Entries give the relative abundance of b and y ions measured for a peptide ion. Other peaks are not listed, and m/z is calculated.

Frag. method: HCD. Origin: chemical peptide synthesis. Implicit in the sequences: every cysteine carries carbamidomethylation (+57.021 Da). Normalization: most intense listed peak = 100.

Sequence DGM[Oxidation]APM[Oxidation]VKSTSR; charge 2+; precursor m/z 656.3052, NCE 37
173.056 / 8 b2,
175.119 / 20 y1,
262.151 / 19 y2,
320.091 / 100 b3,
412.718 / 17 y7 2+,
450.231 / 56 y4,
461.245 / 98 y8 2+,
578.326 / 45 y5,
677.394 / 41 y6,
921.482 / 66 y8

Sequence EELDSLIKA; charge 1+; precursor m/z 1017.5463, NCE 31
218.150 / 64 y2,
259.092 / 45 b2,
331.234 / 19 y3,
372.177 / 39 b3,
531.350 / 31 y5,
574.235 / 100 b5,
687.320 / 74 b6,
800.404 / 20 b7

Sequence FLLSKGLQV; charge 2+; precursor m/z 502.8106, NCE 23
118.086 / 7 y1,
246.145 / 3 y2,
261.160 / 52 b2,
372.734 / 3 y7 2+,
374.244 / 4 b3,
416.250 / 2 y4,
429.276 / 2 y8 2+,
444.271 / 5 b8 2+,
544.345 / 3 y5,
631.377 / 29 y6,
744.461 / 100 y7,
759.476 / 5 b7,
857.545 / 7 y8

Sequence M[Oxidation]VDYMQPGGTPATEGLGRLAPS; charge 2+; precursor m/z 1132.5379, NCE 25
203.103 / 19 y2,
247.111 / 7 b2,
274.140 / 5 y3,
362.138 / 14 b3,
525.201 / 28 b4,
543.325 / 4 y5,
600.346 / 13 y6,
656.242 / 30 b5,
713.430 / 1 y7,
740.891 / 10 y16 2+,
770.452 / 16 y8,
784.300 / 76 b6,
804.921 / 8 y17 2+,
899.495 / 5 y9,
938.375 / 4 b8,
939.430 / 5 b18 2+,
995.396 / 5 b9,
995.972 / 16 b19 2+,
1000.542 / 9 y10,
1009.486 / 2 y20 2+,
1031.490 / 88 b20 2+,
1071.579 / 1 y11,
1080.017 / 2 b21 2+,
1096.444 / 25 b10,
1168.632 / 44 y12,
1264.534 / 1 b12,
1269.680 / 7 y13,
1326.701 / 5 y14,
1383.723 / 5 y15,
1480.775 / 100 y16,
1494.624 / 2 b14,
1608.834 / 10 y17,
1739.875 / 2 y18

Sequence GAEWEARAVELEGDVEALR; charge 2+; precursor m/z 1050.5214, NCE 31
129.066 / 1 b2,
175.119 / 36 y1,
258.108 / 2 b3,
288.203 / 3 y2,
359.240 / 34 y3,
444.188 / 2 b4,
488.283 / 3 y4,
573.230 / 1 b5,
587.351 / 100 y5,
644.267 / 2 b6,
671.325 / 2 b12 2+,
702.378 / 2 y6,
728.891 / 2 y13 2+,
757.350 / 4 b14 2+,
759.400 / 33 y7,
764.410 / 54 y14 2+,
800.369 / 11 b7,
806.884 / 2 b15 2+,
828.931 / 2 y15 2+,
871.405 / 5 b16 2+,
871.406 / 5 b8,
888.442 / 8 y8,
906.924 / 2 b17 2+,
921.971 / 52 y16 2+,
970.474 / 8 b9,
986.492 / 2 y17 2+,
1001.526 / 29 y9,
1022.011 / 2 y18 2+,
1099.517 / 26 b10,
1130.569 / 15 y10,
1212.601 / 5 b11,
1229.637 / 9 y11,
1300.674 / 19 y12,
1341.643 / 17 b12,
1513.692 / 40 b14,
1741.803 / 6 b16,
1812.840 / 1 b17

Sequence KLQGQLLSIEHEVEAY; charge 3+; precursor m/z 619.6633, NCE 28
182.081 / 100 y1,
242.186 / 2 b2,
253.118 / 19 y2,
370.245 / 2 b3,
382.161 / 2 y3,
391.250 / 2 b7 2+,
555.325 / 4 b5,
624.359 / 6 b11 2+,
668.409 / 8 b6,
688.880 / 28 b12 2+,
738.414 / 27 b13 2+,
781.493 / 2 b7,
802.936 / 67 b14 2+,
838.454 / 70 b15 2+,
1076.490 / 2 y9,
1110.652 / 2 b10

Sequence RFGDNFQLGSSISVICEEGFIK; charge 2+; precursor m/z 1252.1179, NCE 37
147.113 / 57 y1,
260.197 / 35 y2,
464.287 / 64 y4,
476.225 / 100 b4,
590.268 / 27 b5,
865.395 / 67 b7,
882.403 / 34 y7,
978.479 / 41 b8,
1209.565 / 32 b11,
1294.671 / 36 y11,
1409.681 / 27 b13,
1508.749 / 27 b14

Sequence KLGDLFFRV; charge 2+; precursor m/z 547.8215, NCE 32
118.086 / 2 y1,
242.186 / 7 b2,
274.187 / 1 y2,
299.208 / 1 b3,
414.235 / 7 b4,
421.256 / 4 y3,
489.282 / 5 b8 2+,
527.319 / 2 b5,
568.324 / 10 y4,
674.387 / 2 b6,
681.408 / 32 y5,
796.435 / 8 y6,
821.456 / 1 b7,
853.457 / 100 y7,
966.541 / 67 y8

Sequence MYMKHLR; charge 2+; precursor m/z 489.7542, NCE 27
175.119 / 37 y1,
295.111 / 42 b2,
342.702 / 31 y5 2+,
424.234 / 48 y6 2+,
553.357 / 49 y4,
684.397 / 100 y5,
847.461 / 16 y6

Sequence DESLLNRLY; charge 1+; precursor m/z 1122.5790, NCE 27
245.077 / 1 b2,
332.109 / 4 b3,
445.193 / 6 b4,
451.266 / 3 y3,
558.277 / 5 b5,
565.309 / 3 y4,
672.320 / 2 b6,
678.393 / 2 y5,
791.477 / 2 y6,
828.421 / 27 b7,
878.509 / 46 y7,
941.505 / 20 b8,
1007.552 / 100 y8

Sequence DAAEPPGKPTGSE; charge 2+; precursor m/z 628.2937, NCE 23
148.060 / 2 y1,
187.071 / 8 b2,
235.092 / 1 y2,
258.108 / 26 b3,
292.114 / 1 y3,
386.695 / 3 y8 2+,
387.151 / 42 b4,
435.222 / 70 y9 2+,
484.204 / 2 b5,
490.214 / 3 y5,
499.743 / 3 y10 2+,
535.262 / 1 y11 2+,
554.767 / 1 b12 2+,
570.780 / 1 y12 2+,
581.257 / 1 b6,
618.309 / 1 y6,
675.331 / 1 y7,
766.373 / 1 b8,
772.384 / 9 y8,
869.436 / 100 y9,
964.473 / 1 b10,
998.479 / 3 y10,
1021.495 / 1 b11,
1069.516 / 1 y11,
1108.527 / 1 b12

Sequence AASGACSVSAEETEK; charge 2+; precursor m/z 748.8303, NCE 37
143.081 / 35 b2,
147.113 / 20 y1,
230.114 / 13 b3,
276.155 / 8 y2,
287.135 / 26 b4,
377.203 / 36 y3,
506.246 / 33 y4,
518.203 / 11 b6,
635.288 / 18 y5,
706.325 / 28 y6,
793.357 / 100 y7,
892.426 / 38 y8,
979.458 / 55 y9,
1139.489 / 35 y10

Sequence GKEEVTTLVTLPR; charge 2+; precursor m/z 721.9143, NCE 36
175.119 / 10 y1,
186.124 / 39 b2,
272.172 / 18 y2,
315.166 / 21 b3,
385.256 / 6 y3,
444.209 / 14 b4,
486.303 / 19 y4,
543.277 / 7 b5,
585.372 / 23 y5,
644.325 / 2 b6,
698.456 / 19 y6,
799.504 / 37 y7,
900.551 / 100 y8,
999.620 / 44 y9,
1128.662 / 42 y10,
1257.705 / 45 y11